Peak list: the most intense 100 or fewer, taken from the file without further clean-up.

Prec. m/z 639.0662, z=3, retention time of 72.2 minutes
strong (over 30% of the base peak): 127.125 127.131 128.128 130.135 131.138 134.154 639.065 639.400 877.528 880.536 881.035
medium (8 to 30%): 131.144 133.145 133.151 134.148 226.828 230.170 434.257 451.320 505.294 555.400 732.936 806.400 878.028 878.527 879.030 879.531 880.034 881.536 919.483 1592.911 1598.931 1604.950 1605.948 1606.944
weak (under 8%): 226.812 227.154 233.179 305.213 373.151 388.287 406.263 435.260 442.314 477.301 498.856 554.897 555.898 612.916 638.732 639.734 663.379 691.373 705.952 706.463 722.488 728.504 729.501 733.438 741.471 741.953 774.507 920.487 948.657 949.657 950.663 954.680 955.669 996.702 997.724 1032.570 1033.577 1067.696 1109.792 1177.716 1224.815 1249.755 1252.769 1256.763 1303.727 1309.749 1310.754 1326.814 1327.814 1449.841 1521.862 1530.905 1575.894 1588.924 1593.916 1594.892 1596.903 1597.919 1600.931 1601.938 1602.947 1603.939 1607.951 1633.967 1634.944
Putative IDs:
1. (+304.21)-EAWDIIK(+304.21)K(+304.21) | 0.99
Elemental formula: C71[13C]21H150N14[15N]6O22
Precursor error: +0.4 ppm
Bond coverage: 7 of 7
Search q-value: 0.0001
Protein match: Acyl-coenzyme A dehydrogenase (Bd2174, Q6ML47)
Position in protein: 165-172
Order taken from the database: none
Peak identities: 127.125 reporter ion, 127.131 reporter ion, 128.128 reporter ion, 130.135 reporter ion, 131.138 reporter ion, 131.144 reporter ion, 133.145 reporter ion, 133.151 reporter ion, 134.148 reporter ion, 134.154 reporter ion, 305.213 whole tag, 373.151 internal AWD, 406.263 a1, 434.257 b1, 435.260 b1 iso1, 442.314 y2 2+, 451.320 y1, 477.301 a2, 498.856 y3 2+, 505.294 b2, 555.400 y4 2+, 555.898 y4 2+ iso1, 612.916 y5 2+, 639.065 precursor 3+, 639.400 precursor 3+ iso1, 639.734 precursor 3+ iso2, 663.379 a3, 691.373 b3, 705.952 y6 2+, 732.936 b7 2+, 733.438 b7 2+ iso1, 741.471 y7 2+, 774.507 internal DIIK(+304.21), 806.400 b4, 919.483 b5, 920.487 b5 iso1, 996.702 y3, 1032.570 b6, 1033.577 b6 iso1, 1109.792 y4, 1224.815 y5

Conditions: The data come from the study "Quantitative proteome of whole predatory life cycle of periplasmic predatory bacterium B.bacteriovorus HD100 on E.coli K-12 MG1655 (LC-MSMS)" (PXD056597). Biological source: Bdellovibrio bacteriovorus HD100. Conditions of this sample: strain: HD100 and K-12 MG1655; material: cell pellet; genotype: wild type; medium: Ca/HEPES buffer. Cleavage enzyme: trypsin. Instrument used: Orbitrap Fusion Lumos.